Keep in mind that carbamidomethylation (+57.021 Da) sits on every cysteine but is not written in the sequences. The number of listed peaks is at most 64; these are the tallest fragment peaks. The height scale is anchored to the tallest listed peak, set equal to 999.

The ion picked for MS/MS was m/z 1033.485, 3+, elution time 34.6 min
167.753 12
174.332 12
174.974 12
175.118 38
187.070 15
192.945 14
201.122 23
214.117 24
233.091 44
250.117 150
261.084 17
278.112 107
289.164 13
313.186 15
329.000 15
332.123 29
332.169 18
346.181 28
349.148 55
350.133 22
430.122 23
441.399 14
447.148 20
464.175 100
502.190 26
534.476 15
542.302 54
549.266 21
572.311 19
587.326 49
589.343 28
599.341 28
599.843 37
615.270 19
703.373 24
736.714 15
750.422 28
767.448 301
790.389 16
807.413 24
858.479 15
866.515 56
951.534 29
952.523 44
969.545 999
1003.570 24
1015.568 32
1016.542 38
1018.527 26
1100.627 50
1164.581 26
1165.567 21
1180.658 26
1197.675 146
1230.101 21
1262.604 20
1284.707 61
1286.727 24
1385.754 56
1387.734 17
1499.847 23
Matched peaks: 175.118 y1; 187.070 int(AD); 250.117 a2; 261.084 b2-NH3; 278.112 b2; 332.123 b3-NH3; 332.169 int(PPH); 346.181 y3; 349.148 b3; 350.133 int(YAD); 447.148 b4-NH3; 464.175 b4; 542.302 y5; 599.341 y11²⁺; 599.843 y11²⁺ iso1; 750.422 y7-NH3; 767.448 y7; 866.515 y8; 1003.570 y9; 1100.627 y10; 1180.658 y11-NH3; 1197.675 y11; 1284.707 y12; 1385.754 y13
Peptide call: NYADIM(ox)TEGEMEAELTSPPHVPKPVGNR (55%); NYADIMTEGEM(ox)EAELTSPPHVPKPVGNR (40%)
The fragments leave the site open.
Protein: Copper-containing nitrite reductase (Fjoh_2418, A5FH74)

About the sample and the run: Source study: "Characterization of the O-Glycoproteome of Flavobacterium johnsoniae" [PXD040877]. The biological source of the sample is Flavobacterium johnsoniae UW101. Conditions of this sample: strain: UW101; material: soluble fraction; extract: SDS-PAGE gel bands, trypsin digest. Proteolysis: trypsin. For these measurements the instrument was Orbitrap Fusion Lumos.